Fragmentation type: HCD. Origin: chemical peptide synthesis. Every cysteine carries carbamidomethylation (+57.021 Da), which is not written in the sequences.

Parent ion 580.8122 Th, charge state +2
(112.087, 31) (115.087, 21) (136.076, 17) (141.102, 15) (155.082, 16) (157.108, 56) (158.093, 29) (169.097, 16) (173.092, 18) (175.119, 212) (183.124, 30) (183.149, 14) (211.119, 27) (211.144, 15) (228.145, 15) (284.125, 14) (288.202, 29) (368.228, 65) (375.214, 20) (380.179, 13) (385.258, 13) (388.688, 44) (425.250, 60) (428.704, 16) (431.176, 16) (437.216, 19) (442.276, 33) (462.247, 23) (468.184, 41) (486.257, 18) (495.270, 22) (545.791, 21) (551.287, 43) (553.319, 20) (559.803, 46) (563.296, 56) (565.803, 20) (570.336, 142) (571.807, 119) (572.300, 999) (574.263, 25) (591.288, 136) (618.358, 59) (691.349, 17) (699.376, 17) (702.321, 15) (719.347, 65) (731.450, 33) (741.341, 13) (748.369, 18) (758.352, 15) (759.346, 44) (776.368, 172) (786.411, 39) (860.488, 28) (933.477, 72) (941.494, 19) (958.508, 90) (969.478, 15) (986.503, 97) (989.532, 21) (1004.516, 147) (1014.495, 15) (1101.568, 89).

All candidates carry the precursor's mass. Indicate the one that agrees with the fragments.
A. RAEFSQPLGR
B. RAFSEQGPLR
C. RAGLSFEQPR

Choice B, RAFSEQGPLR. b and y ions matched: 9 for A, 18 for B and 5 for C.

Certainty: 99%
Peak labels:
175.119	y1+
288.202	y2+
385.258	y3+
442.276	y4+
570.336	y5+
699.376	y6+
786.411	y7+
933.477	y8+
1004.516	y9+
228.145	b2+
375.214	b3+
462.247	b4+
591.288	b5+
719.347	b6+
776.368	b7+
388.688	b7++
437.216	b8++
986.503	b9+
157.108	y1-H2O+
158.093	y1-NH3+
368.228	y3-NH3+
425.250	y4-NH3+
211.119	b2-NH3+
574.263	b5-NH3+
702.321	b6-NH3+
758.352	b7-H2O+
759.346	b7-NH3+
380.179	b7-NH3++
428.704	b8-NH3++
969.478	b9-NH3+
563.296	a5+
691.349	a6+
748.369	a7+
958.508	a9+
571.807	prec-H2O++
572.300	prec-NH3++
155.082	int(GP)
183.149	int(PL-CO)
211.144	int(PL)
112.087	imm R-NH3